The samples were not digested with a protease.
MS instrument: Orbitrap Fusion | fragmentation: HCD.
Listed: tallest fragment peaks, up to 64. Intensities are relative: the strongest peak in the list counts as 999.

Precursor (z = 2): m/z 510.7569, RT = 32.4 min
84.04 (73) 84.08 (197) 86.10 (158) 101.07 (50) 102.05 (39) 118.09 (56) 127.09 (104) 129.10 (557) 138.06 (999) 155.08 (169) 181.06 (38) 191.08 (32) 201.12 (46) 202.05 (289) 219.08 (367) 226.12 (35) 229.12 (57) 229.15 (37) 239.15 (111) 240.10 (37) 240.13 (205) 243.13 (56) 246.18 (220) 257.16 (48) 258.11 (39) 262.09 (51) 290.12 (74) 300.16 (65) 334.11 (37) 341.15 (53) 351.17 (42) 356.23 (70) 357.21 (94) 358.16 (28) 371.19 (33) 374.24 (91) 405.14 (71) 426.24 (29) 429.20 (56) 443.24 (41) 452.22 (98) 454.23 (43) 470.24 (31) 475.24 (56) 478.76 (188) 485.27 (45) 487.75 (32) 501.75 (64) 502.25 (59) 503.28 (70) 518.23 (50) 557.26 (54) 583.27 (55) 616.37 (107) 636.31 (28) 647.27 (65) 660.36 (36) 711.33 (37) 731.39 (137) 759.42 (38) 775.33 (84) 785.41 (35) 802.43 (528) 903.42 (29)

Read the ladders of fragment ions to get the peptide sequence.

The precursor ion at m/z 510.7569 carries charge 2+, so its neutral mass is 1019.499 Da.

From the C-terminus, the y series, with water plus one proton (19.018) as its origin:
y1 118.09: +99.07 = V
y2 246.18: +128.09 = K
y3 374.24: +128.06 = Q
y4 503.28: +129.04 = E
y5 616.37: +113.09 = L/I
y6 731.39: +115.02 = D
y7 802.43: +71.04 = A
From the last y ion up to MH+: 218.08 = a gap that could be A + M(+15.99), or M + S

b ladder (N-terminus first), start = proton (1.007):
b2 219.08: +218.07 = a gap that could be A + M(+15.99), or M + S
b3 290.12: +71.04 = A
b4 405.14: +115.02 = D
b5 518.23: +113.09 = L/I
b6 647.27: +129.04 = E
b7 775.33: +128.06 = Q
b8 903.42: +128.09 = K
Step from the last b ion to MH+ less water: 99.08 = V

So far the sequence reads [gap 218.07]ADLEQKV, with masses in place of the unread parts. Mass does not tell L from I, so L stands for either.

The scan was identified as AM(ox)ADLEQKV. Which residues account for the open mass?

- AM(ox): calculated 218.073, observed 218.07
Peptide mass: 1019.496 Da (calculated).

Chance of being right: 99%
Peak identities: y7 802.43 | b2 219.08 | y2 246.18 | imm. K-NH3 84.08 | precursor-CH4SO++ 478.76 | b2-CH4SO 155.08 | imm. L/I 86.10 | y6 731.39 | y5 616.37 | b8++ 452.22 | y3-NH3 357.21 | y3 374.24 | b7 775.33 | b3 290.12 | imm. E-H2O 84.04 | b4 405.14 | y4 503.28 | y3-H2O 356.23 | int(ADL) 300.16 | b6 647.27 | precursor-H2O++ 501.75 | precursor-NH3++ 502.25 | int(ADLE) 429.20 | y8++ 475.24 | y1 118.09 | b6-CH4SO 583.27 | b4-CH4SO 341.15 | b5 518.23 | imm. Q 101.07 | y4-H2O 485.27 | b5-CH4SO 454.23 | y8-CH4SO++ 443.24 | imm. E 102.05 | int(M(ox)AD) 334.11 | b7-CH4SO 711.33 | y2-NH3 229.15 | y7-NH3 785.41 | b3-CH4SO 226.12 | int(LEQ) 371.19 | a2 191.08 | b8 903.42 | int(DLE) 358.16